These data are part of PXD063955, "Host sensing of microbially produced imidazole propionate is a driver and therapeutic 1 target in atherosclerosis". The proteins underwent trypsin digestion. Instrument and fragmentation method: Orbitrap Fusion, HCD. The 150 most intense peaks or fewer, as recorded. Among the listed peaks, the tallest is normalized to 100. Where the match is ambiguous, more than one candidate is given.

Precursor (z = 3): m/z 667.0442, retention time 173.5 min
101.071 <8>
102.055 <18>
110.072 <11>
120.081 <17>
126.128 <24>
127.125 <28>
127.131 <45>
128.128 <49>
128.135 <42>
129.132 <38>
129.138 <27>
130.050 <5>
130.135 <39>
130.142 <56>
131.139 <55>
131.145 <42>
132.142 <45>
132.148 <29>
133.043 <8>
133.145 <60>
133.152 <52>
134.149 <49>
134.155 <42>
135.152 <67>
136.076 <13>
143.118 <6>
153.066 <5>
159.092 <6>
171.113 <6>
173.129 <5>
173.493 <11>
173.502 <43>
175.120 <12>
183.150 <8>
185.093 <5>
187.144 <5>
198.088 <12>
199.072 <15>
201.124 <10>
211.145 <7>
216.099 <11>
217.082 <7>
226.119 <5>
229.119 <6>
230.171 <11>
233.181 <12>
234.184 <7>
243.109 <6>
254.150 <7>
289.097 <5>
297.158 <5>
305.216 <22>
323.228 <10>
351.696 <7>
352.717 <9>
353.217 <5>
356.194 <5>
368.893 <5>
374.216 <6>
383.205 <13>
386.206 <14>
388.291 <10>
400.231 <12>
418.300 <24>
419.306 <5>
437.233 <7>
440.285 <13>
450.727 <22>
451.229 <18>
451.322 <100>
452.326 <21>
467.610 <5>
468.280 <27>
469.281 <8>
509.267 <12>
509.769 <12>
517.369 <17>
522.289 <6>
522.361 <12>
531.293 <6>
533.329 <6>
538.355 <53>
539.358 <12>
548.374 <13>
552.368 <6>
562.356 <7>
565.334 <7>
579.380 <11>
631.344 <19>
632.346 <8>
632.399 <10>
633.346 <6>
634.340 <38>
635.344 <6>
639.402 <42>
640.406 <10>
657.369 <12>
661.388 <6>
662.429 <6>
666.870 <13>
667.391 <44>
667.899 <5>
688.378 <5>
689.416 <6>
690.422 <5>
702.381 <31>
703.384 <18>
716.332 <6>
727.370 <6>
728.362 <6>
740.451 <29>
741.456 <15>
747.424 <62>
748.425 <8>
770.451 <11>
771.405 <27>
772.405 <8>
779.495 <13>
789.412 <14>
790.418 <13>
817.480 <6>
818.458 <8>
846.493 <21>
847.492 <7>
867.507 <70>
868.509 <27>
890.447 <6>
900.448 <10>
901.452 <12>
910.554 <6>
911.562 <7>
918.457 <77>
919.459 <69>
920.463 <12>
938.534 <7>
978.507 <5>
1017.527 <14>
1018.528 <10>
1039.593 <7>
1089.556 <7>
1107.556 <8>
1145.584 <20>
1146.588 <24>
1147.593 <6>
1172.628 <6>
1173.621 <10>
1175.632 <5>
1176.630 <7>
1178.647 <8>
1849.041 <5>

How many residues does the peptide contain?
Residue count: 16.

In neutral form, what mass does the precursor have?
Take the m/z, subtract 1.00728, multiply what remains by 3, and you get 1998.111 Da.

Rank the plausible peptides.
1. [+304.2071]-AEELVNTAPLTGVPQR (almost certain)

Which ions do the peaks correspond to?
| m/z | ion |
|---|---|
| 175.120 | y1 |
| 400.231 | y3 |
| 657.369 | y6 |
| 770.451 | y7 |
| 867.507 | y8 |
| 1039.593 | y10 |
| 634.340 | b3 |
| 747.424 | b4 |
| 846.493 | b5 |
| 383.205 | y3-NH3 |
| 101.071 | Q immonium |
| 102.055 | E immonium |
| 305.216 | cleaved tag |
| 126.128 | reporter ion |
| 127.125 | reporter ion |
| 127.131 | reporter ion |
| 128.128 | reporter ion |
| 128.135 | reporter ion |
| 129.132 | reporter ion |
| 129.138 | reporter ion |
| 130.135 | reporter ion |
| 130.142 | reporter ion |
| 131.139 | reporter ion |
| 131.145 | reporter ion |
| 132.142 | reporter ion |
| 132.148 | reporter ion |
| 133.145 | reporter ion |
| 133.152 | reporter ion |
| 134.149 | reporter ion |
| 134.155 | reporter ion |
| 135.152 | reporter ion |
| 635.344 | b3 isotope |
| 748.425 | b4 isotope |
| 847.492 | b5 isotope |
| 868.509 | y8 isotope |

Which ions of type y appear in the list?
y1, y3, y6, y7, y8 and y10.